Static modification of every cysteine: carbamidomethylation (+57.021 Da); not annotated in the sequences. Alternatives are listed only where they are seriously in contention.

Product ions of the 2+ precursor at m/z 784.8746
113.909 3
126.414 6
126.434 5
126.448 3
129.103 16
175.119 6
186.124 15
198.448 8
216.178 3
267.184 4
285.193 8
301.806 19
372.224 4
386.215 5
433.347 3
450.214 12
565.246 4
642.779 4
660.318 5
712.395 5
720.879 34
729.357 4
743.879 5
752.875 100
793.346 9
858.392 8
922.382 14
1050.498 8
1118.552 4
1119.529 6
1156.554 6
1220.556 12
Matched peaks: y1 at 175.119; b2 at 186.124; b3-18 at 267.184; b3 at 285.193; b4 at 372.224; y3-64 at 386.215; y3 at 450.214; y4 at 565.246; y10^2 at 642.779; b7-64 at 712.395; y6-64 at 729.357; precursor-64^2 at 752.875; y6 at 793.346; y7-64 at 858.392; y7 at 922.382; y8 at 1050.498; b10 at 1119.529; y10-64 at 1220.556
Candidate: GKVSM(ox)KEVEDQM(ox)R (confidence 0.99)
Share of listed intensity explained: 66% | Measured neutral mass: 1567.735 Da

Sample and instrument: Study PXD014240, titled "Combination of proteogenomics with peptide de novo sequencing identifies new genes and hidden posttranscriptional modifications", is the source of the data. Organism(s): Sordaria macrospora. Recorded for this sample: strain: R19027 (wild type); genotype: wild type; genome: PRJNA391581; material: mycelium; time: 7 days; medium: BMM liquid medium; method: trypsin digestion, pH 8. Digestion: trypsin.